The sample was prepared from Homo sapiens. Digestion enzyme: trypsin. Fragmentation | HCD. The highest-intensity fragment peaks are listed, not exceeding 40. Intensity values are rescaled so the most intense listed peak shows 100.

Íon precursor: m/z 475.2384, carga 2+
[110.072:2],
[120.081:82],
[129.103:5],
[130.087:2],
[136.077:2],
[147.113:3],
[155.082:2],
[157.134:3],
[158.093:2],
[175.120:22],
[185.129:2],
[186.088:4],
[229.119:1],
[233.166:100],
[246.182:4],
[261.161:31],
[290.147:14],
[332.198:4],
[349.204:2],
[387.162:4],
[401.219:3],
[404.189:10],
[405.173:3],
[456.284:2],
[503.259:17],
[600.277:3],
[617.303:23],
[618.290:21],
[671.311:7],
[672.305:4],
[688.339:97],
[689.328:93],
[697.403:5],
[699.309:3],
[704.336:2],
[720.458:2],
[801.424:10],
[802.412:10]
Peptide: FLAN[Deamidated]VNDR
Estimated confidence: moderate, 70%
Other candidates: FLANVNDR with an M+1 precursor - very weak, 15%
Either deamidation, or the instrument picked a heavier isotope.
Taxon: Homo sapiens; Measured neutral mass: 948.462 Da
Fragment ions for the first candidate: y1 (175.120) | y2 (290.147) | y3 (404.189) | y4 (503.259) | y5 (618.290) | y6 (689.328) | y7 (802.412) | b2 (261.161) | b3 (332.198) | y1-17 (158.093) | y3-17 (387.162) | y5-18 (600.277) | y6-18 (671.311) | a2 (233.166) | internal-LA-28 (157.134) | internal-LA (185.129) | immonium F (120.081)